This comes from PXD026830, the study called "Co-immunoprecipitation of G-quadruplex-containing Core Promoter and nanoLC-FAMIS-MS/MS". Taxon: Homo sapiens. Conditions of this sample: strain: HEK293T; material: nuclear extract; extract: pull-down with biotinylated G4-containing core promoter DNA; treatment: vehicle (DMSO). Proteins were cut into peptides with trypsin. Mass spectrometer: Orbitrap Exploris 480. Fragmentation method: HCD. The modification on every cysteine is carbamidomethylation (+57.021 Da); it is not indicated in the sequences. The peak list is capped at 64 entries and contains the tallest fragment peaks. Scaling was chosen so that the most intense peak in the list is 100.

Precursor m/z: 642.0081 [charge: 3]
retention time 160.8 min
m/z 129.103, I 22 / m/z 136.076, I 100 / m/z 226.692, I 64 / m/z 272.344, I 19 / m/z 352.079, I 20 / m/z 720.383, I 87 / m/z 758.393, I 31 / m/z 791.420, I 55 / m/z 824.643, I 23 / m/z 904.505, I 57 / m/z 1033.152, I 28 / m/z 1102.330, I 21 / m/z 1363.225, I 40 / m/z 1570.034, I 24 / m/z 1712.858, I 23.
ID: CAAVGSIVYVLAGFQGVGR
P(correct): 60%
Measured neutral mass: 1923.002 Da
Assigned peaks: imm(Y) at 136.076, y(7) at 720.383, b(8) at 758.393, y(8) at 791.420, y(9) at 904.505